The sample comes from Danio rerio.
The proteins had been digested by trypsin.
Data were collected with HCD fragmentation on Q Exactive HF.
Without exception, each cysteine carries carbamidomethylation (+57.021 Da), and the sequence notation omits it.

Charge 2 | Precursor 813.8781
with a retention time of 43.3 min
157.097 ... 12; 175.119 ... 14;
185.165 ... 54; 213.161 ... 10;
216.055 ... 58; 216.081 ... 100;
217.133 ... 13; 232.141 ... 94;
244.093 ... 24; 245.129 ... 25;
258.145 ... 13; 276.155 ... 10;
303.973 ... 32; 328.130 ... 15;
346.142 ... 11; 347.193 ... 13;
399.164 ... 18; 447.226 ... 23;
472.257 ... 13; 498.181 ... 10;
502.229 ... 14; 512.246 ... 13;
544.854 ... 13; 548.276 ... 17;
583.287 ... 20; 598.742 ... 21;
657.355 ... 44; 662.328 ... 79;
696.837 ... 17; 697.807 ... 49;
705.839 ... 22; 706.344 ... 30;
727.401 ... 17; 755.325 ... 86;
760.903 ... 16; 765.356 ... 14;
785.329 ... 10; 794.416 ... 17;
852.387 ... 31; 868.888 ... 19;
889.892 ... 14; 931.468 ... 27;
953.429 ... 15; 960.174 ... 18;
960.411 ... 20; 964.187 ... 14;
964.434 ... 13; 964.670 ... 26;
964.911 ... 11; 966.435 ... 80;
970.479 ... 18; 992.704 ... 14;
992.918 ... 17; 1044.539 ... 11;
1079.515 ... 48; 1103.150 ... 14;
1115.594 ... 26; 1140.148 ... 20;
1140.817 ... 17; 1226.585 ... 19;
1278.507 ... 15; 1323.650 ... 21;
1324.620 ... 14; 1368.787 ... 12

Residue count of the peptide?
The peptide is 15 residues long.

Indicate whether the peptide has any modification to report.
None.

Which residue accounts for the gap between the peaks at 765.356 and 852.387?
They sit 87.031 apart, and that matches serine (S) (residue mass 87.032).

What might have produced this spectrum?
ESSPFINSSTSDVEK (secure)

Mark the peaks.
276.155 is y2, 765.356 is y7, 852.387 is y8, 966.435 is y9, 1079.515 is y10, 1226.585 is y11, 1323.650 is y12, 662.328 is y12++, 705.839 is y13++, 258.145 is y2-H2O, 696.837 is y13-H2O++, 472.257 is int. PFIN, 706.344 is y13++ isotope

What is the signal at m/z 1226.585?
The signal at m/z 1226.585 corresponds to y11, namely the last 11 residues (FINSSTSDVEK), charge 1+.